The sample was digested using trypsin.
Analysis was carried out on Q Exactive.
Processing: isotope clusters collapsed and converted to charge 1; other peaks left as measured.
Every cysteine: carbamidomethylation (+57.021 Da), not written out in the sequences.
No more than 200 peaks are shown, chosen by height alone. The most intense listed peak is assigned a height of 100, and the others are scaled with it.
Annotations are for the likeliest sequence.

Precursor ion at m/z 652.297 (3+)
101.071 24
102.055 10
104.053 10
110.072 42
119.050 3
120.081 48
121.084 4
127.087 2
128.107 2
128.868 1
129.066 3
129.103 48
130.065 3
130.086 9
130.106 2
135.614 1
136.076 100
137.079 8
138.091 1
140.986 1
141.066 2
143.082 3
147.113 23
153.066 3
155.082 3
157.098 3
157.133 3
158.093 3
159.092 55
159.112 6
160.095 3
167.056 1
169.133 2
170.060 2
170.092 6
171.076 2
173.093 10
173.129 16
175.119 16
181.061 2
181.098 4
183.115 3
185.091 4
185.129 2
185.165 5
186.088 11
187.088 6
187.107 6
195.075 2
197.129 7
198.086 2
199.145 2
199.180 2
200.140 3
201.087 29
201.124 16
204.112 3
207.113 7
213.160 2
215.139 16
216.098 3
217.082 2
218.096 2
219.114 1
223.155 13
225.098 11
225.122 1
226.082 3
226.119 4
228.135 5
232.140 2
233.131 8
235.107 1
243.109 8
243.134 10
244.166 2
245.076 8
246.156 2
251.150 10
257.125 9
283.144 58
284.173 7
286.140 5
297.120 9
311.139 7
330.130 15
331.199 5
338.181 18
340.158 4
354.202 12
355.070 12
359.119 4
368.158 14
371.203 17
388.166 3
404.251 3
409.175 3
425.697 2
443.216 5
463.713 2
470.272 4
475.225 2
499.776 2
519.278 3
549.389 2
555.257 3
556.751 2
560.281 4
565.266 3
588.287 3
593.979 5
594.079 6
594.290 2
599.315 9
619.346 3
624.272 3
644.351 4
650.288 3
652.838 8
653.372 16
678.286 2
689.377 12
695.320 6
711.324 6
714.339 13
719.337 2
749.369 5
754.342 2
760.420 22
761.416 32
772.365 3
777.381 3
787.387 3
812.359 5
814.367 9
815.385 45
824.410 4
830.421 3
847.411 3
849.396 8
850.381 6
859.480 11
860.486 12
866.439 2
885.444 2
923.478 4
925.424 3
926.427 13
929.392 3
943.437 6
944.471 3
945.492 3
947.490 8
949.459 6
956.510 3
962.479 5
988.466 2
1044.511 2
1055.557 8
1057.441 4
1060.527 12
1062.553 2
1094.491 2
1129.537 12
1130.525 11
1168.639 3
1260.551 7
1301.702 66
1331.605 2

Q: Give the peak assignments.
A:
- 147.113: y1 +K
- 284.173: y2 +H
- 371.203: y3 +S
- 470.272: y4 +V
- 599.315: y5 +E
- 714.339: y6 +D
- 815.385: y7 +T
- 943.437: y8 +Q
- 1129.537: y9 +W
- 565.266: y9++
- 1260.551: y10 +M
- 1331.605: y11 +A
- 311.139: b2 +YF
- 624.272: b5 +QNA
- 695.320: b6 +A
- 129.103: y1-H2O
- 130.086: y1-NH3
- 925.424: y8-H2O
- 926.427: y8-NH3
- 463.713: y8-NH3++
- 556.751: y9-NH3++
- 814.367: y14-NH3++
- 678.286: b6-NH3
- 283.144: a2
- 143.082: internal-AA
- 158.093: internal-NA-CO
- 159.112: internal-VS-CO
- 186.088: internal-NA
- 187.107: internal-VS
- 217.082: internal-TD
- 225.098: internal-SH
- 243.109: internal-QN
- 245.076: internal-DE
- 257.125: internal-NAA
- 388.166: internal-NAAM
- 101.071: immonium Q
- 102.055: immonium E
- 104.053: immonium M
- 110.072: immonium H
- 120.081: immonium F
- 136.076: immonium Y
- 159.092: immonium W
- 121.084: immonium F isotope
- 130.106: y1-H2O isotope
- 137.079: immonium Y isotope
- 160.095: immonium W isotope

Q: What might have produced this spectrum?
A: YFQNAAMWQTDEVSHK
Assignment confidence: near certain

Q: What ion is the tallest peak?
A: The signal at m/z 136.076 is annotated immonium Y: the immonium ion of tyrosine.

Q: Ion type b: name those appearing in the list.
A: b2, b5 and b6.

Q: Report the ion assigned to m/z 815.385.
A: Identity of m/z 815.385: y7 - the last 7 residues (TDEVSHK), charge 1+.

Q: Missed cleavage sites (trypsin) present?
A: None present.